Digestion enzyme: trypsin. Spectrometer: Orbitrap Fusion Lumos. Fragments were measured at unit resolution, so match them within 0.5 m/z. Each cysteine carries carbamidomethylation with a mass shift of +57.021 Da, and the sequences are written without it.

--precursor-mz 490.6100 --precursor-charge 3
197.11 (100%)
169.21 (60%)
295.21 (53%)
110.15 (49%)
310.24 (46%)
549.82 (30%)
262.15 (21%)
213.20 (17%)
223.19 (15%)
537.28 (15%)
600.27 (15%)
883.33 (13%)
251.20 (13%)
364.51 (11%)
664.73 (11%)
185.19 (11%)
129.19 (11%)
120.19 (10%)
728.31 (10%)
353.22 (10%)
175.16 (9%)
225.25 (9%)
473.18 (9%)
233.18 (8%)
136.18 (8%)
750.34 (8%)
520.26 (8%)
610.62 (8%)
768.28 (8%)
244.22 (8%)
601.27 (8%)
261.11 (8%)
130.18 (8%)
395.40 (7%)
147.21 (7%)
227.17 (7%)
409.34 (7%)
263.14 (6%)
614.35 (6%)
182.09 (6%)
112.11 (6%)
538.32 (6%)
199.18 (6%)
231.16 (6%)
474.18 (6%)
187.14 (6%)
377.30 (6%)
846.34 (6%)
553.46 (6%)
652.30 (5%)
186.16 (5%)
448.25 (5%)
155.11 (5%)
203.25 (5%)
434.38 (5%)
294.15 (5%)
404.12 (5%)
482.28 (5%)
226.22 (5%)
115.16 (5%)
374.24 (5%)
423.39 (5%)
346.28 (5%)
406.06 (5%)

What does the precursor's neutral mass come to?
1468.808 Da, which is the difference m/z − 1.00728 multiplied by 3.

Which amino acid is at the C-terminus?
Lysine (K)

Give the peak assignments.
147.21 [y1] | 244.22 [y2] | 537.28 [y4] | 652.30 [y5] | 395.40 [y6(2+)] | 846.34 [y7] | 610.62 [y10(2+)] | 251.20 [b2] | 364.51 [b3] | 129.19 [y1-18] | 227.17 [y2-17] | 233.18 [b2-18] | 346.28 [b3-18] | 223.19 [a2] | 110.15 [immonium H] | 120.19 [immonium F] | 538.32 [y4 M+1]

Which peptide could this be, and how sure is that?
1. HLIFIGHDHRPK - firm

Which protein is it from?
Putative nuclease SbcCD D subunit (SPN3US_0027, G5DEC0), residues 206 to 217.